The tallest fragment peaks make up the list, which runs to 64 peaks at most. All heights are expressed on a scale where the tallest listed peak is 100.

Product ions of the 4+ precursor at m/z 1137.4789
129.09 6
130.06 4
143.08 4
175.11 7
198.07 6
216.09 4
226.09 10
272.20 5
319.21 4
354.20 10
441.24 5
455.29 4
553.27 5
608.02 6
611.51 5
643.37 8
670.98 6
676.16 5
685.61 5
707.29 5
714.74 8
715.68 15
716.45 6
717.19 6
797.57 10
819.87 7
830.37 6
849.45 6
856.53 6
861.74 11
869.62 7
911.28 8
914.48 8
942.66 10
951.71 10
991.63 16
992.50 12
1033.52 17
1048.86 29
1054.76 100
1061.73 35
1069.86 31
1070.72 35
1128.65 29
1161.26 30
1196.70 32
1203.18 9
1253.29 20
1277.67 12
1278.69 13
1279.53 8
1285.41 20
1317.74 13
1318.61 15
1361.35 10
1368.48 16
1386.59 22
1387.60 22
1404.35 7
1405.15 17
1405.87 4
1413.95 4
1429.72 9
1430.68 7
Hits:
  SMANEANHEETATPQQSSELASMEMNESSRWTEEEM[+15.9949]ETAK (prob. 55%)
  SMANEANHEETATPQQSSELASMEM[+15.9949]NESSRWTEEEMETAK (prob. 15%)
  SMANEANHEETATPQQSSELASM[+15.9949]EMNESSRWTEEEMETAK (prob. 15%)
Source protein: Nuclear receptor corepressor 2 (Ncor2, Q9WU42)
Taxon: Mus musculus
Neutral mass: 4545.886 Da
Explained peaks, assuming the first: 319.21 is y3 +TAK; 1161.26 is y19^2; 1196.70 is y20^2 +A; 1253.29 is y21^2 +L; 1317.74 is y22^2 +E; 1361.35 is y23^2 +S; 1054.76 is y27^3; 608.02 is b11^2; 1285.41 is b12 +A; 643.37 is b12^2; 1386.59 is b13 +T; 1318.61 is b35^3; 129.09 is y1-H2O; 707.29 is y6-NH3; 272.20 is b3-H2O; 1368.48 is b13-H2O; 1278.69 is b24-H2O^2; 1069.86 is b20-H2O^2 or b20-NH3^2; 1387.60 is b13 13C

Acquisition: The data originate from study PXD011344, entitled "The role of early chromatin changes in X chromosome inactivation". The sample was prepared from Mus musculus. Nuclear extracts, anti-FLAG M2 magnetic bead IP, on-bead trypsin/LysC digestion, C18 StageTip desalting; nano-LC on 50 cm C18 column, 100 min gradient, Orbitrap Fusion with HCD fragmentation and ion trap MS2; label-free quantification. Sample conditions: strain: TX1072 female embryonic stem cell line or derived clone; material: embryonic stem cell nuclear extract; extract: anti-FLAG immunoprecipitation, on-bead digest. Digestion: trypsin. Spectra were recorded on Orbitrap Fusion using HCD fragmentation. Expect fragment mass errors of up to 0.5 m/z.